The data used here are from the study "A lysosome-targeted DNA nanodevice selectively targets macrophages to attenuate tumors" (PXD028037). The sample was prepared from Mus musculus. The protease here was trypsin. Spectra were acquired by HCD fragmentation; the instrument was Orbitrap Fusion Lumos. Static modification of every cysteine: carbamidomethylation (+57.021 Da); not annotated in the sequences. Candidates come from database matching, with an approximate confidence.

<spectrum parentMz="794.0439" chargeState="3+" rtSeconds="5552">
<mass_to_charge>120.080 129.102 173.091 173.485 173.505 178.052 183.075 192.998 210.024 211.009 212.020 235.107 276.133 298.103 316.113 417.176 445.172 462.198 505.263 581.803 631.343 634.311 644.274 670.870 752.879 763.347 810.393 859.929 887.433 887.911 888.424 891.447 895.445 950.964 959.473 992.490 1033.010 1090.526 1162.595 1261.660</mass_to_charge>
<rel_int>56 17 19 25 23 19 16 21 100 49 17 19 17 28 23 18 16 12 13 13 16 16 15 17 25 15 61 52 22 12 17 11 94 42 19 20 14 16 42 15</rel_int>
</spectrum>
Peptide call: EADFQAVDNEVGLTKEETQEK
Conf.: 99%
Competing matches: nothing close
Bond coverage: 14 of 20 | Source protein: STE20-like serine/threonine-protein kinase (Slk, O54988) | Species: Mus musculus | Stretches of unproven order: E1-A2, N9-E10, G12-L13, T18-K21
Peak identities:
505.26	y(4)
634.31	y(5)
763.35	y(6)
891.45	y(7)
992.49	y(8)
1162.60	y(10)
581.80	y(10)^2
1261.66	y(11)
631.34	y(11)^2
752.88	y(13)^2
810.39	y(14)^2
859.93	y(15)^2
895.45	y(16)^2
959.47	y(17)^2
1033.01	y(18)^2
1090.53	y(19)^2
316.11	b(3)
129.10	y(1)-H2O
950.96	y(17)-NH3^2
183.08	b(2)-H2O
298.10	b(3)-H2O
445.17	b(4)-H2O
644.27	b(6)-H2O
173.09	a(2)
276.13	internal FQ
462.20	internal ADFQ
120.08	immonium F